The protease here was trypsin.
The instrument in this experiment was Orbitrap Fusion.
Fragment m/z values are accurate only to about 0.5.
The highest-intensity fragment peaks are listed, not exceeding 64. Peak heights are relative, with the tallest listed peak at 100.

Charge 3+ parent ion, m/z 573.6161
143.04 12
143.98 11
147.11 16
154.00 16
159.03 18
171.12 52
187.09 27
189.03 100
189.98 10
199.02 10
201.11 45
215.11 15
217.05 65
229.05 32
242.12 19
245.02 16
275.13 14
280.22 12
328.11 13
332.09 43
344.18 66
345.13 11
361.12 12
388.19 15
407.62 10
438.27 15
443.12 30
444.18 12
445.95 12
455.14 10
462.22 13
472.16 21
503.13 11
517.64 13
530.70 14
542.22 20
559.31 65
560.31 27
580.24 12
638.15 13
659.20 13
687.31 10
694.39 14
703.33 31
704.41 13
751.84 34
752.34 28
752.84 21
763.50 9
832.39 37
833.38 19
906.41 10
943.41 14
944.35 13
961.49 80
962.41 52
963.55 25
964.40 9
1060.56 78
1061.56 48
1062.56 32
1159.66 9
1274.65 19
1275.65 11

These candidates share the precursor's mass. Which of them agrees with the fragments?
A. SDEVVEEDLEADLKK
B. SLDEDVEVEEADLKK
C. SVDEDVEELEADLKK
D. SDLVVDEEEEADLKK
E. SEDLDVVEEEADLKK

Chosen: E (SEDLDVVEEEADLKK). Matches (b and y ions) = 10 for A, 15 for B, 6 for C, 7 for D and 19 for E.

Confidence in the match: 99%
Annotated peaks: 147.11 = y1, 189.03 = a2, 199.02 = b2-H2O, 217.05 = b2, 275.13 = y2, 332.09 = b3, 388.19 = y3, 530.70 = y9^2, 542.22 = b5-H2O, 580.24 = y10^2, 638.15 = y11^2, 659.20 = b6, 694.39 = y12^2, 703.33 = y6, 704.41 = y6+i, 751.84 = y13^2, 832.39 = y7, 833.38 = y7+i, 943.41 = y8-H2O, 961.49 = y8, 962.41 = y8+i, 1060.56 = y9, 1061.56 = y9+i, 1159.66 = y10, 1274.65 = y11, 1275.65 = y11+i